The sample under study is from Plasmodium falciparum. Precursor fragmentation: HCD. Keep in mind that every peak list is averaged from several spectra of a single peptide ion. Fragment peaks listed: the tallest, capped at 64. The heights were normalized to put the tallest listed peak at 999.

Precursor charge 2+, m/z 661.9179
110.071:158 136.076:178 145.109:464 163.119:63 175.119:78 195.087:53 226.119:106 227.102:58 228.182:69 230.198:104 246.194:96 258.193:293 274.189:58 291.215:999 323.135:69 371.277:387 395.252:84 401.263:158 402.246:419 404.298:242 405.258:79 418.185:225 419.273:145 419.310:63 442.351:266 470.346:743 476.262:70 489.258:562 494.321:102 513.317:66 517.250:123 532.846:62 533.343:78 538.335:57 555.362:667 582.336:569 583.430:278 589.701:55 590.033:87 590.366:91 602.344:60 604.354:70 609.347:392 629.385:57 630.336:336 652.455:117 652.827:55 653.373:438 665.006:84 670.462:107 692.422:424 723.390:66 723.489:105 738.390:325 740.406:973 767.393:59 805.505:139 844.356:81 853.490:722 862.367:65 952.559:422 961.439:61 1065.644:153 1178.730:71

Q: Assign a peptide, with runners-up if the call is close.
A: (itraq4)-LIVISAYQK(itraq4), probability 0.99

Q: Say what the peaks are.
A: 136.076 immonium Y; 145.109 tag ion; 230.198 a1; 258.193 b1; 274.189 y1-NH3; 291.215 y1; 371.277 b2; 401.263 y2-H2O; 402.246 y2-NH3; 419.273 y2; 442.351 a3; 470.346 b3; 582.336 y3; 583.430 b4; 652.455 b5-H2O; 653.373 y4; 670.462 b5; 723.489 b6-H2O; 740.406 y5; 853.490 y6; 952.559 y7; 1065.644 y8

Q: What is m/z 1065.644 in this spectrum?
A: m/z 1065.644 is identified as y8, representing the last 8 residues (IVISAYQK), charge 1+.

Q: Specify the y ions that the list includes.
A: y1, y2, y3, y4, y5, y6, y7 and y8.

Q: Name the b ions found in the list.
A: b1, b2, b3, b4 and b5.